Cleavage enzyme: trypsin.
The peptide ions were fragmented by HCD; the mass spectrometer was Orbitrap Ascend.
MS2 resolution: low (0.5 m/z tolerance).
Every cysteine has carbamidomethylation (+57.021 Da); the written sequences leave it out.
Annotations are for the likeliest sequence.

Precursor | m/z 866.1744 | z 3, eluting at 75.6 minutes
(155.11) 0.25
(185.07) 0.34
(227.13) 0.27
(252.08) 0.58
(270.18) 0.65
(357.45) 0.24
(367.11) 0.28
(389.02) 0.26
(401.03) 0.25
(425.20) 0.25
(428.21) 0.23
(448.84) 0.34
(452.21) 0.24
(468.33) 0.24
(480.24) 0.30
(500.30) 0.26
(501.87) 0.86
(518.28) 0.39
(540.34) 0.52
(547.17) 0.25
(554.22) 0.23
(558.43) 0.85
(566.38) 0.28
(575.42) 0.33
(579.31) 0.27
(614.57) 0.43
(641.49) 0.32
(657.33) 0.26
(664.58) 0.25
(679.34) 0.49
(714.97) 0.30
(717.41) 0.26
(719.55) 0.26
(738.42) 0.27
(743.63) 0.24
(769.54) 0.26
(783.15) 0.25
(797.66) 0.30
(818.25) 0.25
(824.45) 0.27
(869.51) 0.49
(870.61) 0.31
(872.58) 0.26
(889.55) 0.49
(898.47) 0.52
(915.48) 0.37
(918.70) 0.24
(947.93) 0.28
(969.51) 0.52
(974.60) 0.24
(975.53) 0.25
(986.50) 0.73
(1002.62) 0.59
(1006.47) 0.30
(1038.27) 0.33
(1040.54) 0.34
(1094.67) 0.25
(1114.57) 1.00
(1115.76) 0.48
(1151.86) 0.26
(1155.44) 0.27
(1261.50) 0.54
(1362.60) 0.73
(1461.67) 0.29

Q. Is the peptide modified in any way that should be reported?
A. Yep: a heavy SILAC label on R4 and a heavy SILAC label on K25.

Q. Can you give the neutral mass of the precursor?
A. Evaluating 3 × (m/z − 1.00728) gives 2595.501 Da.

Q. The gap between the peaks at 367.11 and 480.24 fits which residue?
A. The peaks are 113.13 apart, matching leucine or isoleucine (L/I) with residue mass 113.08.

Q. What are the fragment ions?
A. 155.11 y1+ +K[+8.0142], 252.08 y2+ +P, 367.11 y3+ +D, 480.24 y4+ +I, 898.47 y8+, 969.51 y9+ +A, 1040.54 y10+ +A, 389.02 b8++, 889.55 b9+ +L, 501.87 b10++ +I, 558.43 b11++ +L, 679.34 b13++ +LE, 714.97 b14++ +A, 872.58 b9-NH3+, 974.60 a10+, 1002.62 b10+ or b20++

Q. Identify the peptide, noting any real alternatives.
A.
  GLLR[+10.0083]PGTALILLEAQAATGFIIDPK[+8.0142] | confident

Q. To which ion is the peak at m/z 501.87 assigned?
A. m/z 501.87: b10++, the first 10 residues (GLLRPGTALI), charge 2+.